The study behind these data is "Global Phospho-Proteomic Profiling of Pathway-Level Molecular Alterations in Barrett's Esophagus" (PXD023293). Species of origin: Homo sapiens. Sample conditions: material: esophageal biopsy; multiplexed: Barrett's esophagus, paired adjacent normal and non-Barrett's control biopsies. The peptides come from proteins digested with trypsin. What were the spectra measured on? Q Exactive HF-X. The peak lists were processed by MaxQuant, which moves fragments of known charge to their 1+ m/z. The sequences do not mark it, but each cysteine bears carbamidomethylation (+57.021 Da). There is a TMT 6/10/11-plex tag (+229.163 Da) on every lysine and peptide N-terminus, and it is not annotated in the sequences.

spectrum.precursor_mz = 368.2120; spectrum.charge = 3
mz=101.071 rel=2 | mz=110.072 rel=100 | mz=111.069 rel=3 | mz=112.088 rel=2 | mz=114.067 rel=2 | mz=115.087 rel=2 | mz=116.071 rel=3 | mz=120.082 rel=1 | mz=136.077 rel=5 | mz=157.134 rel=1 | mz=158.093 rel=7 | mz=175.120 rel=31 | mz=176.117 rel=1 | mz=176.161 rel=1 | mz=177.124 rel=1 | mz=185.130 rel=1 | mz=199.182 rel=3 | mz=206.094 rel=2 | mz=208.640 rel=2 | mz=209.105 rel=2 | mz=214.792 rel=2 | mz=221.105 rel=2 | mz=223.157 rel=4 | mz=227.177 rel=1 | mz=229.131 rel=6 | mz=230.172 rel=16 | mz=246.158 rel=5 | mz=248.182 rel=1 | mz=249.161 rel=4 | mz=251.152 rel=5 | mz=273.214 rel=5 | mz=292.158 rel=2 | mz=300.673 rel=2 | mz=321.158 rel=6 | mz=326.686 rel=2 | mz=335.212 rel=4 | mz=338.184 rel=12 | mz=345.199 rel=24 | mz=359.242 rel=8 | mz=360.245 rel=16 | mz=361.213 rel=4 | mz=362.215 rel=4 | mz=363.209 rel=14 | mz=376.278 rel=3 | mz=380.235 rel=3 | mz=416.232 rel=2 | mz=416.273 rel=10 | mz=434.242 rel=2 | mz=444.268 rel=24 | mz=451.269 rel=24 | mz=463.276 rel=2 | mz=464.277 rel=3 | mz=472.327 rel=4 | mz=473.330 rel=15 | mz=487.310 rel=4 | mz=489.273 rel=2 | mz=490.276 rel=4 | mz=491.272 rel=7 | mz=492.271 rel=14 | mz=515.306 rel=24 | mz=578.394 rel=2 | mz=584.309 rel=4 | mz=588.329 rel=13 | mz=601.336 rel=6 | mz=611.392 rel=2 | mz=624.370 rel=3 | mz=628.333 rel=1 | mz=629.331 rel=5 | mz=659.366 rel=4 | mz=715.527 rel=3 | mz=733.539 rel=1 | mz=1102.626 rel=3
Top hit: DVAHLYR
How sure: 0.99
Modifications: only the fixed ones
Theoretical neutral mass: 1101.6134 Da
Mass error: +0.7 ppm
Bonds covered: 6 of 6
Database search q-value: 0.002
Order not shown by the fragments: none
Matched peaks: y1 at 175.12, y2 at 338.18, y3 at 451.27, y4 at 588.33, y5 at 659.37, b1 at 345.20, b2 at 444.27, b3 at 515.31, b4++ at 326.69, y1-NH3 at 158.09, y2-NH3 at 321.16, y3-NH3 at 434.24, a2 at 416.27, a3 at 487.31, prec at 1102.63, internal AH at 209.11, internal HL-CO at 223.16, internal HL at 251.15, imm. H at 110.07, imm. R-NH3 at 112.09, imm. Y at 136.08, tag ion at 230.17